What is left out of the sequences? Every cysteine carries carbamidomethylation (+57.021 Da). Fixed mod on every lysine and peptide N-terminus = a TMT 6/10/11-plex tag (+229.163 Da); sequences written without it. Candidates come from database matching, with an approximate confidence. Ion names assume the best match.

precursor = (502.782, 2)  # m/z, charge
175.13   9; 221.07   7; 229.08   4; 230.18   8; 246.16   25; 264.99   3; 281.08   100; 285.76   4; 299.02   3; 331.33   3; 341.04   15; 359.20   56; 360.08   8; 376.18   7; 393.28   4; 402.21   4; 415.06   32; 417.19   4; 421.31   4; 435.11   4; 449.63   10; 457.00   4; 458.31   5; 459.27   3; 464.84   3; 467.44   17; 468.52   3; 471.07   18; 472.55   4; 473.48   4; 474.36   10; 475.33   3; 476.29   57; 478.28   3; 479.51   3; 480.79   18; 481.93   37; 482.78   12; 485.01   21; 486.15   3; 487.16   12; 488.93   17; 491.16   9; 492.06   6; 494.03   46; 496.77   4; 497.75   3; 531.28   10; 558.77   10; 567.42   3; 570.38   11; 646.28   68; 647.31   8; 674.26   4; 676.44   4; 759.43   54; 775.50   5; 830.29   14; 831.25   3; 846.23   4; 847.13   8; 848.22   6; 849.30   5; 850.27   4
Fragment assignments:
  175.13 y1
  246.16 y2
  359.20 y3
  474.36 y4
  674.26 y6
  331.33 b1
  402.21 b2
  531.28 b3
  646.28 b4
  759.43 b5
  830.29 b6
  494.03 precursor-H2O^2
  360.08 y3 13C
  475.33 y4 13C
  647.31 b4 13C
  831.25 b6 13C
Leading candidate: TAEDLAR
Posterior probability: 0.98
Mods: only the fixed ones
Molecular formula: C39[13C]4H74N11[15N]O15
Calculated mass: 1003.5501 Da
Intensity explained: 38%
Cleavages seen: 6 of 6
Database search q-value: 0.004
Taxon: Homo sapiens
Stretches of unproven order: none

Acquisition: The material is from Homo sapiens. The sample: run type: fraction series; material: hiPSC-derived pancreatic endocrine cells and adult pancreatic islets (mixed in TMT pool); extract: basic pH reversed-phase peptide fraction. Digestion of the proteins employed trypsin. The fragmentation method was CID, and the measurements were made on Orbitrap Fusion. Fragment tolerance: 0.5 m/z.